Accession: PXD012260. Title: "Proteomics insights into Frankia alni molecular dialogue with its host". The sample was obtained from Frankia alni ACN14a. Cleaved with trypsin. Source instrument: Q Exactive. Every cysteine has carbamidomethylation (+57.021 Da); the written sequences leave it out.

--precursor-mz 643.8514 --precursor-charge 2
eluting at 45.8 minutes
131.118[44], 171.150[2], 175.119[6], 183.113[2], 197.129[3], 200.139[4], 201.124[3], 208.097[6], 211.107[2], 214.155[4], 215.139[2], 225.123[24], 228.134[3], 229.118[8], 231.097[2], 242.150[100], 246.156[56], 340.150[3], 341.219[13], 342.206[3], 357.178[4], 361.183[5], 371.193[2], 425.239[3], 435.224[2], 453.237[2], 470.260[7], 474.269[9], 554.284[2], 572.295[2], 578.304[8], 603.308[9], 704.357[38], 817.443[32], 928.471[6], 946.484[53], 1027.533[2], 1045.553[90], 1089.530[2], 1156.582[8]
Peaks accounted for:
  175.119 y1 +R
  246.156 y2 +A
  361.183 y3 +D
  474.269 y4 +I
  603.308 y5 +E
  704.357 y6 +T
  817.443 y7 +I
  946.484 y8 +E
  1045.553 y9 +V
  242.150 b2 +LQ
  341.219 b3 +V
  470.260 b4 +E
  928.471 y8-H2O
  1027.533 y9-H2O
  1156.582 y10-NH3
  578.304 y10-H2O^2+
  225.123 b2-NH3
  453.237 b4-NH3
  214.155 a2
  197.129 int. IT-H2O
  200.139 int. QV-CO
  201.124 int. VE-CO
  211.107 int. VE-H2O
  215.139 int. IT
  228.134 int. QV
  229.118 int. VE
  231.097 int. TE
  357.178 int. QVE
Candidates, best first:
1) LQVEITEIDAR (confidence 99%)
Chemical formula: C55H95N15O20; Calculated mass: 1285.6878 Da; Error: +0.4 ppm; Explained intensity: 87%; Bonds covered: 9 of 10; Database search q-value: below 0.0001; Neutral mass: 1285.688 Da